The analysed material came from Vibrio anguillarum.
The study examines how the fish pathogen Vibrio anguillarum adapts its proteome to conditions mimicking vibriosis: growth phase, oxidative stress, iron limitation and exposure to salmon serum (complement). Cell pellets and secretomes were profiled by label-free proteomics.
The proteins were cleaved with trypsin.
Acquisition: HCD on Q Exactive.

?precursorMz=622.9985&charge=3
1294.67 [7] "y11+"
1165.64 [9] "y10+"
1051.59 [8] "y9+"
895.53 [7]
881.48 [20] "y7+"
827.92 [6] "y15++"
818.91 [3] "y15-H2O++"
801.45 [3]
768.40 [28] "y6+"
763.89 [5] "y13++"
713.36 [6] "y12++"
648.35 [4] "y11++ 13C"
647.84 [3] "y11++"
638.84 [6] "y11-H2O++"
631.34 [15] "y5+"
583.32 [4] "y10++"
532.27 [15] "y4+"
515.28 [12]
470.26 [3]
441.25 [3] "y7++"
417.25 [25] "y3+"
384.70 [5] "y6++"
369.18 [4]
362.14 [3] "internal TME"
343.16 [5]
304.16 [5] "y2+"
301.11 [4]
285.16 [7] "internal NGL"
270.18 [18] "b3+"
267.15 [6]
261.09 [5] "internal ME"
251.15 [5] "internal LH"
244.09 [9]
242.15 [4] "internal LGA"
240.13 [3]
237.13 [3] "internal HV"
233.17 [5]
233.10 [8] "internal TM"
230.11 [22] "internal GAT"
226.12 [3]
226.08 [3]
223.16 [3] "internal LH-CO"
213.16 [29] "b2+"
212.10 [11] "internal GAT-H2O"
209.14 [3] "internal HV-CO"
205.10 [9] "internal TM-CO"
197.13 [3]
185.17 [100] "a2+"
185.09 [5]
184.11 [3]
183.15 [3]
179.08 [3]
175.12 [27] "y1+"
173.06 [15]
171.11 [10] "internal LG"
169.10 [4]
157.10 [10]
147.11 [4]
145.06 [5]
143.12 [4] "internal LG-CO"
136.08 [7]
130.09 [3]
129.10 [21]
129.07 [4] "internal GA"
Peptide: VLGATMENGLLHVDLER
Match confidence: 99%
Modifications: none | Molecular formula: C80H135N23O26S | Monoisotopic mass: 1865.9669 Da | Intensity explained: 75% | Bonds covered: 14 of 16 | Measured neutral mass: 1865.974 Da | Residues whose order the peaks leave open: V1-L2, G9-L10
Probably mixed in: DGAGDVAFIKPLAVPAAEK, charge 3, m/z 623.68; its peaks: 147.11: y1+ | 173.06: b2+ | 244.09: b3+ | 301.11: b4+ | 515.28: y5+ | 895.53: y9+